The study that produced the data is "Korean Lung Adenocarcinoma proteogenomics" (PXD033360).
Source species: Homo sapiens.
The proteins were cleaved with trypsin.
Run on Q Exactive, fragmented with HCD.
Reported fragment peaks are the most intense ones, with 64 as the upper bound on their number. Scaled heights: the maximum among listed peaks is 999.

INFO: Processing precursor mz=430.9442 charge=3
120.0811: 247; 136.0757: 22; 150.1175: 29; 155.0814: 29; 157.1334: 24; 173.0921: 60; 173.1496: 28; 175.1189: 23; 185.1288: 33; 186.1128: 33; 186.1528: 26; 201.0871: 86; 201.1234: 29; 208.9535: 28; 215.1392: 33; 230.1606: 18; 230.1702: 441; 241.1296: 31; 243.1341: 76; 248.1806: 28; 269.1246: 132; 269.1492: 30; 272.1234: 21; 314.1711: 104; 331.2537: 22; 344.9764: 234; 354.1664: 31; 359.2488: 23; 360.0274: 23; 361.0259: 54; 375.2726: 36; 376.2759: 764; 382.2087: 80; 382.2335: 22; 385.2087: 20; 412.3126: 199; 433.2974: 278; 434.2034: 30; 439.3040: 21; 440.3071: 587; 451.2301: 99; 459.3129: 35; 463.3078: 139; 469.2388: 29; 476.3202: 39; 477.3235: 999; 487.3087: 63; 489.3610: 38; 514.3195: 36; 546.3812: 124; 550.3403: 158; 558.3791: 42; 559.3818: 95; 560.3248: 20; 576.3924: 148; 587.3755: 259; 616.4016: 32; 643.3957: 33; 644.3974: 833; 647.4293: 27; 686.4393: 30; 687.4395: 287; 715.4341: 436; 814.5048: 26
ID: [TMT6plex]-PLFGAVTK[TMT6plex], 99%
Explained intensity: 69%; Bonds covered: 6 of 7; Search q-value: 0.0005; Protein: Fibrillin-1 (FBN1, P35555); Position in protein: 673-680; Taxon: Homo sapiens; Observed mass: 1289.811 Da
What each peak is:
120.0811: 247 (F immonium); 136.0757: 22 (?); 150.1175: 29 (?); 155.0814: 29 (?); 157.1334: 24 (?); 173.0921: 60 (?); 173.1496: 28 (?); 175.1189: 23 (?); 185.1288: 33 (?); 186.1128: 33 (?); 186.1528: 26 (?); 201.0871: 86 (?); 201.1234: 29 (internal-VT); 208.9535: 28 (?); 215.1392: 33 (?); 230.1606: 18 (y2-H2O++); 230.1702: 441 (whole tag); 241.1296: 31 (?); 243.1341: 76 (?); 248.1806: 28 (?); 269.1246: 132 (?); 269.1492: 30 (?); 272.1234: 21 (?); 314.1711: 104 (?); 331.2537: 22 (?); 344.9764: 234 (?); 354.1664: 31 (?); 359.2488: 23 (y1-NH3); 360.0274: 23 (?); 361.0259: 54 (?); 375.2726: 36 (?); 376.2759: 764 (y1); 382.2087: 80 (?); 382.2335: 22 (?); 385.2087: 20 (?); 412.3126: 199 (a2); 433.2974: 278 (?); 434.2034: 30 (?); 439.3040: 21 (?); 440.3071: 587 (b2); 451.2301: 99 (?); 459.3129: 35 (y2-H2O); 463.3078: 139 (?); 469.2388: 29 (?); 476.3202: 39 (?); 477.3235: 999 (y2); 487.3087: 63 (?); 489.3610: 38 (?); 514.3195: 36 (?); 546.3812: 124 (?); 550.3403: 158 (?); 558.3791: 42 (y3-H2O); 559.3818: 95 (a3); 560.3248: 20 (?); 576.3924: 148 (y3); 587.3755: 259 (b3); 616.4016: 32 (a4); 643.3957: 33 (?); 644.3974: 833 (b4); 647.4293: 27 (y4); 686.4393: 30 (y5-H2O); 687.4395: 287 (a5); 715.4341: 436 (b5); 814.5048: 26 (b6)